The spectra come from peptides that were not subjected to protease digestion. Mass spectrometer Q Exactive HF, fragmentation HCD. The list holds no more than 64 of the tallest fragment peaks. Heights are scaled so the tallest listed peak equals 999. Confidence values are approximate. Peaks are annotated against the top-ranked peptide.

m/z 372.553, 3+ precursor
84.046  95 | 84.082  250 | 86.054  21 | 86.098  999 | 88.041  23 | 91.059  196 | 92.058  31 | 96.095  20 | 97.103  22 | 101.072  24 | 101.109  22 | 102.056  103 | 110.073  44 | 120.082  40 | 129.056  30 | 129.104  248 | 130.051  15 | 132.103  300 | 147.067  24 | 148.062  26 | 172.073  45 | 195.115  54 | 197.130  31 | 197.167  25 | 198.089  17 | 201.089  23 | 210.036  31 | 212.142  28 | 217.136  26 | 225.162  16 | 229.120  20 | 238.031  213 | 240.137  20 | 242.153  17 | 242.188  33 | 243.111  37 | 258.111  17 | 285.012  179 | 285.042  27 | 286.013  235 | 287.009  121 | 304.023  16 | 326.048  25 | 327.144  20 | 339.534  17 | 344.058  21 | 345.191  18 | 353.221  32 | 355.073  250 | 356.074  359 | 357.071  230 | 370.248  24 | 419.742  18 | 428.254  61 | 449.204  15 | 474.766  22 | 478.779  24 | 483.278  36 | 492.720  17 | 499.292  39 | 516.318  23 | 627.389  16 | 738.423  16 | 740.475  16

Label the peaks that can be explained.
[(132.103, "y(1) +L"), (242.188, "b(2) +KL"), (370.248, "b(3) +Q"), (499.292, "b(4) +E"), (627.389, "b(5) +K"), (740.475, "b(6) +L"), (428.254, "b(7)^2 +D"), (225.162, "b(2)-NH3"), (353.221, "b(3)-NH3"), (419.742, "b(7)-NH3^2"), (101.109, "a(1)"), (84.046, "Imm-E-H2O"), (84.082, "Imm-K-NH3"), (86.098, "Imm-L/I"), (88.041, "Imm-D"), (101.072, "Imm-Q"), (102.056, "Imm-E")]

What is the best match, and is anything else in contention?
1. KLQEKLDEL (very high)

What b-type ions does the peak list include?
b2, b3, b4, b5, b6 and b7.